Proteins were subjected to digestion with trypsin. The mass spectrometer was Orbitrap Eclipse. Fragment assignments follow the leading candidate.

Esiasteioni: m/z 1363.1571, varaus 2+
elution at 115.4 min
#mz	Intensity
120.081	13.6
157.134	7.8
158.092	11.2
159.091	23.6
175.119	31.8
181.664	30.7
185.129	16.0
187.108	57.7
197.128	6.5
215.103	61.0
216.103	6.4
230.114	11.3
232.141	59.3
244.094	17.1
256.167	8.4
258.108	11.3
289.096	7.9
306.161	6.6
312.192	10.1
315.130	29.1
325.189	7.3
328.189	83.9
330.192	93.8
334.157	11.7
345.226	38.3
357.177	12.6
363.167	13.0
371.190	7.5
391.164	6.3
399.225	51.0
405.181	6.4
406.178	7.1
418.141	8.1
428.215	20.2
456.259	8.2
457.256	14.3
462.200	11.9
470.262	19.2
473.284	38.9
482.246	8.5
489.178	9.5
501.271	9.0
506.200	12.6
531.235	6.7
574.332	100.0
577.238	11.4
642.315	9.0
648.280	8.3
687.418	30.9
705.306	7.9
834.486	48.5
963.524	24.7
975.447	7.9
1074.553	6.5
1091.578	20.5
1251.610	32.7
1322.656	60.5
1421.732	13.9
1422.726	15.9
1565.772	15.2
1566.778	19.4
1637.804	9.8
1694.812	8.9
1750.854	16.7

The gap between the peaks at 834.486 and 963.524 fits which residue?
Here the gap is 129.038, a match for glutamate (E) with its residue mass of 129.043.

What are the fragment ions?
y1+ 175.119
y2+ 232.141
y3+ 345.226
y4+ 473.284
y5+ 574.332
y6+ 687.418
y7+ 834.486
y8+ 963.524
y9+ 1091.578
y10+ 1251.610
y11+ 1322.656
y12+ 1421.732
y14+ 1565.772
y17+ 1750.854
b2+ 215.103
b3+ 328.189
b4+ 399.225
b5+ 470.262
b7+ 642.315
y1-NH3+ 158.092
y4-NH3+ 456.259
y9-NH3+ 1074.553
a2+ 187.108
int(LA-CO) 157.134
int(LA) 185.129
int(TQ) 230.114
int(AGD) 244.094
int(LAA) 256.167
int(QE) 258.108
int(C[Carbamidomethyl]Q) 289.096
int(FW-CO) 306.161
int(AAGD) 315.130
int(FW) 334.157
int(AGDF) 391.164
int(C[Carbamidomethyl]QE) 418.141
int(AC[Carbamidomethyl]QE) 489.178
immonium F 120.081
immonium W 159.091
y12+ M+1 1422.726
y14+ M+1 1566.778

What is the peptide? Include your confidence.
DVLAAGDFWGGAGSVAC[Carbamidomethyl]QEFITQLGR
Conf.: 99%
Lower-ranked matches: none close

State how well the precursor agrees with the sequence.
Theory gives m/z 1363.1556; the error is then +1.1 ppm.

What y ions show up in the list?
y1, y2, y3, y4, y5, y6, y7, y8, y9, y10, y11, y12, y14 and y17.

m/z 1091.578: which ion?
Ion y9+ is the peak at m/z 1091.578: the last 9 residues (QEFITQLGR), charge 1+.

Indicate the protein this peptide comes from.
ESAT-6-like protein EsxN (esxN, P9WNJ3), residues 34 to 59 (other genes whose proteins hold it: 1).